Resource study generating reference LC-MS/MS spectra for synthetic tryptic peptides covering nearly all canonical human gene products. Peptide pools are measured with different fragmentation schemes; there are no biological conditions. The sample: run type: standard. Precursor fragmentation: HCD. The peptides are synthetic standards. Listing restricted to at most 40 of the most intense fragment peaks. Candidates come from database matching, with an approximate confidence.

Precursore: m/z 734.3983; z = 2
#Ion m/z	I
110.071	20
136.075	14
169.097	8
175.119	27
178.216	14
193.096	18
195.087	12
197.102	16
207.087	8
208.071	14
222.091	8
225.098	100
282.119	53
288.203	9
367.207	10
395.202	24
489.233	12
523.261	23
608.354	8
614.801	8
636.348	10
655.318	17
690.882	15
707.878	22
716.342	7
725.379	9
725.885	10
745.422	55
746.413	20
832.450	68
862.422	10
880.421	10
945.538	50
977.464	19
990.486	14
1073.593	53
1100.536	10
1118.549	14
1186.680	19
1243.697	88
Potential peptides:
* SHGLQLSPTASTIR (99%)
Modified residues: none
Molecular formula: C62H106N20O21
Calculated mass: 1466.7841 Da
Precursor error: -1.4 ppm
Backbone bonds with an ion: 9 of 13
Observed mass: 1466.782 Da
Residues whose order the peaks leave open: P8-T12
Interpreted peaks:
175.119,y1
288.203,y2
745.422,y7
832.450,y8
945.538,y9
1073.593,y10
1186.680,y11
1243.697,y12
690.882,y13++
225.098,b2
282.119,b3
395.202,b4
523.261,b5
636.348,b6
207.087,b2-H2O
197.102,a2
367.207,a4
608.354,a6
725.885,p-NH3++
195.087,int. HG
110.071,imm(H)